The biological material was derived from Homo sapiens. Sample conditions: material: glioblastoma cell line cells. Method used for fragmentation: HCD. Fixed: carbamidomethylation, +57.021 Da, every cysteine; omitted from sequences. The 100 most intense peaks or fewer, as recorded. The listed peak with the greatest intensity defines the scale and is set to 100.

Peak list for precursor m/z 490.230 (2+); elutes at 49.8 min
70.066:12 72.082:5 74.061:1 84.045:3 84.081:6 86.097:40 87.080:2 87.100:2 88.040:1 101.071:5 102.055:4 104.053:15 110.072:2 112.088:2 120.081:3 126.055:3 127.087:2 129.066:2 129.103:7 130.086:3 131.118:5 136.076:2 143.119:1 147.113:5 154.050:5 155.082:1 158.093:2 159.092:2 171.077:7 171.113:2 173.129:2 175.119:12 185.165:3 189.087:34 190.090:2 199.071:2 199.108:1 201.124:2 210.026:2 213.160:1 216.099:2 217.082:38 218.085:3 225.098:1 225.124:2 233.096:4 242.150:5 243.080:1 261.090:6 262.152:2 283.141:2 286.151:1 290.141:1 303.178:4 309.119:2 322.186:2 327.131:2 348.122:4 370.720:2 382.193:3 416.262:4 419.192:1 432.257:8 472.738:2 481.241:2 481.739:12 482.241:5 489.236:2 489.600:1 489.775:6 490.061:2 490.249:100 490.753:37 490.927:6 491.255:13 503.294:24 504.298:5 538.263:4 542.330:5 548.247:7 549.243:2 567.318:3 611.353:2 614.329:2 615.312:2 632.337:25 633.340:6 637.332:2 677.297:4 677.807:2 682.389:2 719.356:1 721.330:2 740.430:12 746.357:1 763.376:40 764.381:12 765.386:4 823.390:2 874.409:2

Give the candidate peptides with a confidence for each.
SEMESLQR, probability 0.99

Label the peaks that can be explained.
175.12 is y1, 303.18 is y2, 416.26 is y3, 503.29 is y4, 632.34 is y5, 763.38 is y6, 382.19 is y6^2, 217.08 is b2, 348.12 is b3, 158.09 is y1-NH3, 286.15 is y2-NH3, 614.33 is y5-H2O, 615.31 is y5-NH3, 746.36 is y6-NH3, 874.41 is y7-H2O, 199.07 is b2-H2O, 189.09 is a2, 173.13 is internal-SL-CO, 201.12 is internal-SL, 233.10 is internal-EM-CO, 242.15 is internal-LQ, 243.08 is internal-EM-H2O, 261.09 is internal-EM, 84.05 is imm E-H2O, 86.10 is imm L/I, 101.07 is imm Q, 102.06 is imm E, 104.05 is imm M, 112.09 is imm R-NH3, 87.10 is imm L/I iso1, 190.09 is a2 iso1, 218.09 is b2 iso1, 504.30 is y4 iso1, 633.34 is y5 iso1, 764.38 is y6 iso1, 765.39 is y6 iso2

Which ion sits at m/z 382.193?
m/z 382.193 = y6^2; the last 6 residues (MESLQR), charge 2+.

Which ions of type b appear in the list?
b2 and b3.

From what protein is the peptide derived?
Rho GTPase-activating protein 35 (ARHGAP35, Q9NRY4), residues 1290 to 1297.